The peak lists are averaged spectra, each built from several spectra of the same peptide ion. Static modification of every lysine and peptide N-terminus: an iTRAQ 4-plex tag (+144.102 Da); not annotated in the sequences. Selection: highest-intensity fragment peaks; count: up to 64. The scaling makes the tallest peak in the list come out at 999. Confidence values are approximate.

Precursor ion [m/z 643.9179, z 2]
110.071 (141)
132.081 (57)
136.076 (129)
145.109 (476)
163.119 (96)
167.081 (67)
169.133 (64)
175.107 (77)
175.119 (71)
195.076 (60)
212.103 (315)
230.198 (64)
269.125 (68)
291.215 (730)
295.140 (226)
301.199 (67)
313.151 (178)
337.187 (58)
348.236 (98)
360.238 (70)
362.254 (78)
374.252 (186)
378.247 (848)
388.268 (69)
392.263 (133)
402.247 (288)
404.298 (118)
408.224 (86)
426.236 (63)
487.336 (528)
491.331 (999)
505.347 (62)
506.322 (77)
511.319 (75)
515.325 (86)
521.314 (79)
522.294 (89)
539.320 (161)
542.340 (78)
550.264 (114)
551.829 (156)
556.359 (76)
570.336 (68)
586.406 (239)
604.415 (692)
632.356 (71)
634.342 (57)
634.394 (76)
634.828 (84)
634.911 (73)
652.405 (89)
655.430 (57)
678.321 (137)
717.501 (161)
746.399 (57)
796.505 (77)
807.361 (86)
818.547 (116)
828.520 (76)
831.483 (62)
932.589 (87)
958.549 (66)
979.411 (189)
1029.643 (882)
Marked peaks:
291.215 y(1) +K
378.247 y(2) +S
491.331 y(3) +I
604.415 y(4) +I
717.501 y(5) +L
818.547 y(6) +T
932.589 y(7) +N
1029.643 y(8) +P
515.325 y(8)^2
570.336 b(4)
796.505 b(6) +LI
360.238 y(2)-H2O
586.406 y(4)-H2O
506.322 y(8)-H2O^2
230.198 a(1)
542.340 a(4)
634.911 precursor-H2O^2
212.103 int PN
295.140 int PNT-H2O
313.151 int PNT
426.236 int PNTL
539.320 int PNTLI
652.405 int PNTLII
145.109 tag ion
Suggested sequence: IPNTLIISK
Estimated confidence: very high
Other possibilities: none found
Modified residues: only the fixed ones | Formula: C54[13C]6H107N13[15N]2O15 | Explained intensity: 62%

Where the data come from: The sample is from Plasmodium falciparum. The peptide ions were fragmented by HCD.